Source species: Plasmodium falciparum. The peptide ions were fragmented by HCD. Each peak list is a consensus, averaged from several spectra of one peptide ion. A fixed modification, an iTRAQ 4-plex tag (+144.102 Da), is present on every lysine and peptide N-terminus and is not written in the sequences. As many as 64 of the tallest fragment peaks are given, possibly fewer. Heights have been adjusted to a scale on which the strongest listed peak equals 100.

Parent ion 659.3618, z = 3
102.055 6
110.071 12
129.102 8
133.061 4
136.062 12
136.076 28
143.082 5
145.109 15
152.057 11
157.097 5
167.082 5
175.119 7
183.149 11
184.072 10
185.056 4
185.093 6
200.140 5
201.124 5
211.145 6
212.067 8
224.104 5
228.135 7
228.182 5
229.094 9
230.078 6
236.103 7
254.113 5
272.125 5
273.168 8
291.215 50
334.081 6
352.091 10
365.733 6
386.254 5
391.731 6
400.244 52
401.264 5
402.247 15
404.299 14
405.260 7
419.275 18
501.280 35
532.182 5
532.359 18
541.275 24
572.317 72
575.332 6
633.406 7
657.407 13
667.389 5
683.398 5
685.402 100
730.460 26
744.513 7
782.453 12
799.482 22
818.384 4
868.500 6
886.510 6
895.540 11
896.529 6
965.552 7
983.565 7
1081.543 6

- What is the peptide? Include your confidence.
  QLDALPIPSS[Phospho]PTLQK
Match confidence: 90%
Competing matches: QLDALPIPS[Phospho]SPTLQK (5%)
The doubt is over which residue is modified.

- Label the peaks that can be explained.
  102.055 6 ?
110.071 12 ?
129.102 8 ?
133.061 4 ?
136.062 12 ?
136.076 28 ?
143.082 5 ?
145.109 15 tag ion
152.057 11 ?
157.097 5 PS-CO internal
167.082 5 PS-H2O internal
175.119 7 ?
183.149 11 LP-CO internal
184.072 10 ?
185.056 4 ?
185.093 6 PS internal
200.140 5 ?
201.124 5 ?
211.145 6 LP internal
212.067 8 ?
224.104 5 ?
228.135 7 ?
228.182 5 ?
229.094 9 ?
230.078 6 ?
236.103 7 ?
254.113 5 ?
272.125 5 ?
273.168 8 b1
291.215 50 y1
334.081 6 PSS[Phospho]-H2O internal
352.091 10 PSS[Phospho] internal
365.733 6 y5++
386.254 5 b2
391.731 6 ?
400.244 52 y6-H3PO4++
401.264 5 y2-H2O
402.247 15 y2-NH3
404.299 14 ?
405.260 7 ?
419.275 18 y2
501.280 35 b3
532.182 5 ?
532.359 18 y3
541.275 24 y8++
572.317 72 b4
575.332 6 ?
633.406 7 y4
657.407 13 a5
667.389 5 b5-H2O
683.398 5 ?
685.402 100 b5
730.460 26 y5
744.513 7 ?
782.453 12 b6
799.482 22 y6-H3PO4
818.384 4 ?
868.500 6 ?
886.510 6 y7-H3PO4
895.540 11 b7
896.529 6 b7 M+1
965.552 7 ?
983.565 7 y8-H3PO4
1081.543 6 y8

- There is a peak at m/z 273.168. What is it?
  The identity of the m/z 273.168 peak is b1: the first residue (Q), charge 1+.